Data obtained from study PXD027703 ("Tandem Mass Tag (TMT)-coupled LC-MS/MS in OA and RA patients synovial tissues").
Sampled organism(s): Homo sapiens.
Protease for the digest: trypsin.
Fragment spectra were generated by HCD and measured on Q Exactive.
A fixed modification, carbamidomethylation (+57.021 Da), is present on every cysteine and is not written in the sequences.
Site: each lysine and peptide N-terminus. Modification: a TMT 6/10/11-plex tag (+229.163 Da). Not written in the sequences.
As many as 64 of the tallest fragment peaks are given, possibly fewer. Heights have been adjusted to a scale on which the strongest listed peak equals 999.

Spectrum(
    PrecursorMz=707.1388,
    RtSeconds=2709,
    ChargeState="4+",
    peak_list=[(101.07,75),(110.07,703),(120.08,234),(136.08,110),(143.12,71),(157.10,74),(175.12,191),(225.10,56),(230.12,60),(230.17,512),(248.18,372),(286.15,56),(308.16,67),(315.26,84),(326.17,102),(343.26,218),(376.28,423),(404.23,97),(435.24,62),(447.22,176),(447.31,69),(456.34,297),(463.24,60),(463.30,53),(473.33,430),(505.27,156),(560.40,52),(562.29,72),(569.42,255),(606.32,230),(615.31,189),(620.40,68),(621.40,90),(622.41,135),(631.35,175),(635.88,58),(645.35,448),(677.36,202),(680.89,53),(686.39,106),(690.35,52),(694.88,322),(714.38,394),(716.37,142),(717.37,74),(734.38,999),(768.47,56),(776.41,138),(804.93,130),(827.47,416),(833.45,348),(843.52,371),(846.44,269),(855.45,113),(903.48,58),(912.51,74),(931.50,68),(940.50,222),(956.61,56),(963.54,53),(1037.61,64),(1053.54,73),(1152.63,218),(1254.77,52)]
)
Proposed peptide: GCPAVLPIDHVYGTLGIVGATTTQR
ID confidence: high
Modified residues: only the fixed ones
Calculated mass: 2824.5108 Da
Explained intensity: 63%
Bond coverage: 19 of 24
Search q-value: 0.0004
Protein: Periostin (POSTN, Q15063)
Taxon: Homo sapiens
Measured neutral mass: 2824.526 Da
Peak identities:
y1: 175.12
y3: 404.23
y4: 505.27
y5: 606.32
y6: 677.36
y7: 734.38
y8: 833.45
b2: 447.22
b4: 615.31
b5: 714.38
b6: 827.47
b8: 1037.61
b9: 1152.63
b10 2+: 645.35
b11 2+: 694.88
b12 2+: 776.41
b13 2+: 804.93
b14 2+: 855.45
b16 2+: 940.50
y2-NH3: 286.15
y7-H2O: 716.37
b14-H2O 2+: 846.44
b16-H2O 2+: 931.50
a5: 686.39
int. VG: 157.10
int. TQ: 230.12
int. PID: 326.17
imm(Q): 101.07
imm(H): 110.07
imm(Y): 136.08
whole tag: 230.17